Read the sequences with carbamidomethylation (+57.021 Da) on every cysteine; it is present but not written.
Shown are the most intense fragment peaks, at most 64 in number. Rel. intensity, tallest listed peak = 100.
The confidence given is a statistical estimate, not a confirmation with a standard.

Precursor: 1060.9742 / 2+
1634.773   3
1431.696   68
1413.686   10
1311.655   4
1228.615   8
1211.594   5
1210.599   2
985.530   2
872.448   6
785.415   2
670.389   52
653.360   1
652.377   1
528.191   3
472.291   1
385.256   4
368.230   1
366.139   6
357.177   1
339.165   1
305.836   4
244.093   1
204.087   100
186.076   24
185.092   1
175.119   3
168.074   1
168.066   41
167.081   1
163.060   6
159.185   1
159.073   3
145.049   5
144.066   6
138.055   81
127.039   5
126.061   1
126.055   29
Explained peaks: 175.12 is y1, 385.26 is y3, 472.29 is y4, 670.39 is y6, 785.42 is y7, 872.45 is y8, 985.53 is y9, 244.09 is b2, 357.18 is b3, 368.23 is y3-NH3, 652.38 is y6-H2O, 653.36 is y6-NH3, 339.17 is b3-H2O, 138.06 is HexNAc fragment oxonium, 144.07 is HexNAc fragment oxonium, 168.07 is HexNAc-2H2O oxonium, 186.08 is HexNAc-H2O oxonium, 204.09 is HexNAc oxonium, 366.14 is HexHexNAc oxonium, 528.19 is Hex2HexNAc oxonium, 1228.62 is Y0, 1431.70 is Y1, 1634.77 is Y2, 167.08 is int(SP-H2O), 185.09 is int(SP)
Plausible peptides: {"EN(HexNAc2Hex3)ISDPTSPLR": 0.90}
Mods: an N-glycan of composition HexNAc2Hex3 on N2; Monoisotopic mass: 2119.9267 Da; Precursor error: +3.3 ppm; Backbone bonds with an ion: 7 of 10; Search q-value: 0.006

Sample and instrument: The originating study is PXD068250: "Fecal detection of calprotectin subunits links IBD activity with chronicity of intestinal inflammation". The sample comes from Homo sapiens. The study examines the configurations (dimers versus heterotetramer) and functions of the calprotectin subunits S100A8 and S100A9 in inflammatory bowel disease. Stool from patients with active IBD was used for co-immunoprecipitation with S100A8 or S100A9 antibodies to define their protein interaction partners, and size-exclusion fractions of stool and recombinant proteins were analysed by LC-MS/MS. The proteins had been digested by trypsin. The instrument in this experiment was Orbitrap Eclipse; ions were fragmented by HCD.